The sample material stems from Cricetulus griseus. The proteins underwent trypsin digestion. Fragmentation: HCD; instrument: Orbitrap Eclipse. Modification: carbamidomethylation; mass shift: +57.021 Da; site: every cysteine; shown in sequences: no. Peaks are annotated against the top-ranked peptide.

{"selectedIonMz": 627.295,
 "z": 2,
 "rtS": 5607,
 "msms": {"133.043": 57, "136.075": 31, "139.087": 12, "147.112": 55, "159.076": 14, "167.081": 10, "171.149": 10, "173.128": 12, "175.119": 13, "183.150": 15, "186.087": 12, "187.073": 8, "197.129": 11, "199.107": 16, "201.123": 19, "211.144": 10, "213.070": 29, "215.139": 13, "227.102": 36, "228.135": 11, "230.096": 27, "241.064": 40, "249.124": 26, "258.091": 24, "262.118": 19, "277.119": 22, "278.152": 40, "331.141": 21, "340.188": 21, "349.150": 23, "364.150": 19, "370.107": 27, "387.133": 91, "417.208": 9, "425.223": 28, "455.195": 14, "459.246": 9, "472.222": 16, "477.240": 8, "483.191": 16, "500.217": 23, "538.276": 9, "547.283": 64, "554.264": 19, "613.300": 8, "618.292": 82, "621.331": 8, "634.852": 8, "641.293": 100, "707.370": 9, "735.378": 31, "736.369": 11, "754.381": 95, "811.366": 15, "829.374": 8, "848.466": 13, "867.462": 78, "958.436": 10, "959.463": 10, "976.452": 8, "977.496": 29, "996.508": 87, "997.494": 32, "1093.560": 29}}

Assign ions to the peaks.
133.04 [a1], 147.11 [y1], 173.13 [internal IS-CO], 199.11 [internal PE-CO], 201.12 [internal IS], 227.10 [internal PE], 230.10 [a2], 249.12 [internal EF-CO], 258.09 [b2], 277.12 [internal EF], 278.15 [y2], 340.19 [internal PEL], 364.15 [internal SEF], 387.13 [b3], 425.22 [y3], 472.22 [a4], 500.22 [b4], 538.28 [y9-H2O²⁺], 547.28 [y9²⁺], 554.26 [y4], 613.30 [b5], 618.29 [prec-H2O²⁺], 641.29 [y5], 736.37 [y6-H2O], 754.38 [y6], 811.37 [b7-H2O], 829.37 [b7], 867.46 [y7], 958.44 [b8-H2O], 976.45 [b8], 996.51 [y8], 1093.56 [y9]

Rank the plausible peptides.
CPELISEFMK
Match probability: 99%
Next best: none in contention